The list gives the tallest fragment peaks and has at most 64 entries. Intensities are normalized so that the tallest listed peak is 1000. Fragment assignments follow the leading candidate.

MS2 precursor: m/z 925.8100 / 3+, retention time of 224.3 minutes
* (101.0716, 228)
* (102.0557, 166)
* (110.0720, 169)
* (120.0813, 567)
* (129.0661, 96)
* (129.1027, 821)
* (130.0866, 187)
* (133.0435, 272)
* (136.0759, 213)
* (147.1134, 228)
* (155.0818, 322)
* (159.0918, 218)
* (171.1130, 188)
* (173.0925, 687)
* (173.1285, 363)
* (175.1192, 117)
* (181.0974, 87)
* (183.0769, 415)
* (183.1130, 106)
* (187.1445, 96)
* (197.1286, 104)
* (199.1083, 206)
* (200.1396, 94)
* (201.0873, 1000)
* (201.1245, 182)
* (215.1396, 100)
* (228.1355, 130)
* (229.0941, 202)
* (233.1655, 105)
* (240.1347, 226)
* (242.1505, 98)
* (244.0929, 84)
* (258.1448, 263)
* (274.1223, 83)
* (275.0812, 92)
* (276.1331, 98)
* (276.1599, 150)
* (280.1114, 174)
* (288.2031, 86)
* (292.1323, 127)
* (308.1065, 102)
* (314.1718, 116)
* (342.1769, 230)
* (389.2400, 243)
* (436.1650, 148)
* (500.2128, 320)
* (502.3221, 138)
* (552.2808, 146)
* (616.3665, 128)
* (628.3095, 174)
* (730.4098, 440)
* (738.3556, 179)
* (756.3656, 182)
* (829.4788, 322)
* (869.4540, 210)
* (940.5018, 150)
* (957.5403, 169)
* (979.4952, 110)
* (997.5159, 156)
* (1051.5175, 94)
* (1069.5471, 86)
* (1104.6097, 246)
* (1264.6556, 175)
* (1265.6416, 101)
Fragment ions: {"y1 +K": 147.1134, "y2 +E": 276.1599, "y3 +L": 389.2400, "y4 +L": 502.3221, "y5 +N": 616.3665, "y6 +N": 730.4098, "y7 +V": 829.4788, "y8 +Q": 957.5403, "y9 +F": 1104.6097, "b2 +EA": 201.0873, "b3 +L": 314.1718, "y1-H2O": 129.1027, "y1-NH3": 130.0866, "y2-H2O": 258.1448, "y8-NH3": 940.5018, "b2-H2O": 183.0769, "b9-H2O": 1051.5175, "a1": 102.0557, "a2": 173.0925, "int. PT-CO": 171.1130, "int. SL-CO": 173.1285, "int. PT-H2O": 181.0974, "int. SL-H2O": 183.1130, "int. PT": 199.1083, "int. QV-CO": 200.1396, "int. SL": 201.1245, "int. QV": 228.1355, "int. NN": 229.0941, "int. QI": 242.1505, "int. LC[+57.0215]": 274.1223, "int. FQ": 276.1331, "int. C[+57.0215]F-CO": 280.1114, "int. C[+57.0215]F": 308.1065, "int. QVN": 342.1769, "int. C[+57.0215]FQ": 436.1650, "int. PTWD": 500.2128, "int. PTWDK": 628.3095, "int. PTWDKQ": 756.3656, "Imm-Q": 101.0716, "Imm-F": 120.0813, "Imm-C(cam)": 133.0435, "Imm-W": 159.0918}
Proposed peptide: EALPTWDKQIQSLC[+57.0215]FQVNNLLEK with an M+1 precursor
P(correct): 80%
Competing matches: EALPTWDKQIQ[+0.9840]SLC[+57.0215]FQVNNLLEK (prob. 5%)
Source protein: COP9 signalosome complex subunit 4 (COPS4, Q9BT78)
Species: Homo sapiens
Precursor neutral mass: 2774.408 Da (M+1 peak)

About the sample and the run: The analysed material came from Homo sapiens. Sample details: material: primary fibroblasts; treatment: untreated control; extract: nuclear protein fraction; method: LC-MS/MS Q Exactive, data-dependent, label-free. Protease: trypsin. MS2 fragmentation method: HCD.